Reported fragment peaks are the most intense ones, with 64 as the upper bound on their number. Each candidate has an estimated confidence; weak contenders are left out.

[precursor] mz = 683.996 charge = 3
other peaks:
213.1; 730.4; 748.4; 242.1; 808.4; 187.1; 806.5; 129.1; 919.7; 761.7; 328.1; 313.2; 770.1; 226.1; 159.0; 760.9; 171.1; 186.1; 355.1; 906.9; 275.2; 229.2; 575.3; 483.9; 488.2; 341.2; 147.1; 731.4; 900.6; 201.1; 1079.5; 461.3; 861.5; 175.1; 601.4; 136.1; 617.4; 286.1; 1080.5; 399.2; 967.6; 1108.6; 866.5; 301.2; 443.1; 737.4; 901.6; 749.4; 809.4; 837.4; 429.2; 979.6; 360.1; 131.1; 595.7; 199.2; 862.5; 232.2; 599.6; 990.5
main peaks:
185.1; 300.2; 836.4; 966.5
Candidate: VLDALQSDELC[Carbamidomethyl]AC[Carbamidomethyl]NWKK (confidence 0.99)
Theoretical neutral mass: 2048.9659 Da | Bond coverage: 11 of 16 | Protein: Alkyl hydroperoxide reductase C (MSMEG_4891, A0R1V9) | Taxon: Mycolicibacterium smegmatis | Neutral mass: 2048.966 Da | Order not shown by the fragments: V1-L2, Q6-E9, A12-C13
Peak labels:
a2 185.1
a3 300.2
y7 966.5
b2 213.1
y6 806.5
y1-H2O 129.1
y15 2+ 919.7
b3 328.1
y12 2+ 770.1
Imm-W 159.0
y12-H2O 2+ 760.9
y2 275.2
y4 575.3
y7 2+ 483.9
y1 147.1
y8 1079.5
y3 461.3
b4 399.2
y7 isotope 967.6
y9-H2O 2+ 595.7

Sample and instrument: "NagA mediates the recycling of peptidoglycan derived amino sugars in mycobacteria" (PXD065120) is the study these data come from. Sample origin: Mycolicibacterium smegmatis. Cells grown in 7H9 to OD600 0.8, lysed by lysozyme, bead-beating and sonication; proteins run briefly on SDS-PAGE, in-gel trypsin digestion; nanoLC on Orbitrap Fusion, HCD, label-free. Experimental condition: material: whole cells; medium: Middlebrook 7H9; time: mid-exponential phase (OD600 0.8); genotype: wild type. Protein cleavage by trypsin. Acquisition was done on Orbitrap Fusion. MS2 resolution: low (0.5 m/z tolerance).